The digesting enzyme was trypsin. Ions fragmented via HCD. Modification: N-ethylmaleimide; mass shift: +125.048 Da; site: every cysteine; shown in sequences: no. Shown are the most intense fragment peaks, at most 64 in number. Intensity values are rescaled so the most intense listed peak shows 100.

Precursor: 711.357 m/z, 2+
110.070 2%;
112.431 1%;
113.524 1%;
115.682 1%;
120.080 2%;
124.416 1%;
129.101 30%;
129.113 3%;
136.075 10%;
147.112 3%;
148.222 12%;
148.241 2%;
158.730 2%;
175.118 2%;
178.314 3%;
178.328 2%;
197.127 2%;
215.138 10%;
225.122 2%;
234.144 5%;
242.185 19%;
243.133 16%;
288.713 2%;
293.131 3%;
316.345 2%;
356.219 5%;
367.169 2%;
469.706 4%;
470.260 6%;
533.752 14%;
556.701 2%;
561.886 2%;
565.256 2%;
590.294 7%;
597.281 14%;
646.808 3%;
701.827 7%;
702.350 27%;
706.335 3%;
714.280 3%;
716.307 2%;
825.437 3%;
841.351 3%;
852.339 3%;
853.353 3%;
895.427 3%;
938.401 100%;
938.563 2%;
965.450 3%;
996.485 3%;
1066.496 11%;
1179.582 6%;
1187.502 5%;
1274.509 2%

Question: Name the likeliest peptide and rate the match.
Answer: EILKPEDFGMSR [99%]

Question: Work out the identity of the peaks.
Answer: immonium F at 120.080, immonium R at 129.113, y1+ at 175.118, a2+ at 215.138, b2-H2O+ at 225.122, LK internal at 242.185, b2+ at 243.133, b3+ at 356.219, y8++ at 469.706, y9++ at 533.752, y10++ at 590.294, y5+ at 597.281, p-H2O++ at 702.350, b7+ at 825.437, y7+ at 841.351, y8+ at 938.401, y9+ at 1066.496, y10+ at 1179.582

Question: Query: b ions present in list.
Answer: b2, b3 and b7.

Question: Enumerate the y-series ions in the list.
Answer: y1, y5, y7, y8, y9 and y10.